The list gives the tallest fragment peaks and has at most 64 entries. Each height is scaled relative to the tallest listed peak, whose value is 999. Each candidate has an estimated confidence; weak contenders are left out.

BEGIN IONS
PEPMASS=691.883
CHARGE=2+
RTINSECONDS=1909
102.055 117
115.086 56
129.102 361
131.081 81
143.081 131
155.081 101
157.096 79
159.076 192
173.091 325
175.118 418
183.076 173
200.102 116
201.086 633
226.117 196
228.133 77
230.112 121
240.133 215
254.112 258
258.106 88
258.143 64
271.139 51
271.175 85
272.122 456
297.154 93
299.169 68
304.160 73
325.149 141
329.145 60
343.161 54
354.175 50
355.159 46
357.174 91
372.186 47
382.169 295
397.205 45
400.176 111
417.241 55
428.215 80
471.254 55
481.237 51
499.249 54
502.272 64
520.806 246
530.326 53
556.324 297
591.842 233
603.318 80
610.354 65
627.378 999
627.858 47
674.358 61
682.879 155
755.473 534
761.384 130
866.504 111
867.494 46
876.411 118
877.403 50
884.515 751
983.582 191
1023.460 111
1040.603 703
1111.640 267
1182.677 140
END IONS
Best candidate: EAAAGVEKPLLER [confident, 99%]
Mods: none; Chemical formula: C60H103N17O20; Theoretical neutral mass: 1381.7565 Da; Matched intensity: 83%; From protein: Uncharacterized protein (NITMOv2_0848, A0A0K2G8J3); Location: 166-178; Taxon: Nitrospira moscoviensis; Precursor neutral mass: 1381.751 Da; Order not fixed by the main ion series: E1-A2
Annotated peaks:
ion	m/z
a1	102.055
int(AA-CO)	115.086
int(GV-CO)	129.102
int(AA)	143.081
int(GV)	157.096
a2	173.091
y1	175.118
b2-H2O	183.076
int(AAG)	200.102
b2	201.086
int(AGV)	228.133
int(EK-H2O)	240.133
b3-H2O	254.112
int(EK)	258.143
int(AAAG)	271.139
b3	272.122
int(AAGV)	299.169
y2	304.160
b4-H2O	325.149
b4	343.161
int(AGVE)	357.174
a5	372.186
b5-H2O	382.169
b5	400.176
y3	417.241
a6	471.254
b6-H2O	481.237
b6	499.249
y9^2	520.806
y4	530.326
y10^2	556.324
y11^2	591.842
y5-NH3	610.354
y5	627.378
precursor-H2O^2	682.879
y6	755.473
y7-H2O	866.504
y7-NH3	867.494
y7	884.515
y8	983.582
y9	1040.603
y10	1111.640
y11	1182.677

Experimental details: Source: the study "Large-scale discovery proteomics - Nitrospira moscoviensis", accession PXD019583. The sample originates from Nitrospira moscoviensis. Experimental condition: run type: fraction series; strain: M-1; genome: NZ_CP011801.1; material: cells; medium: NOB mineral salts medium with nitrite; setting: membrane bioreactor, steady state; extract: soluble protein fraction, high pH reversed-phase fractionated; fraction: high pH fraction 2. Proteins were proteolysed with trypsin. Data were collected on Q Exactive.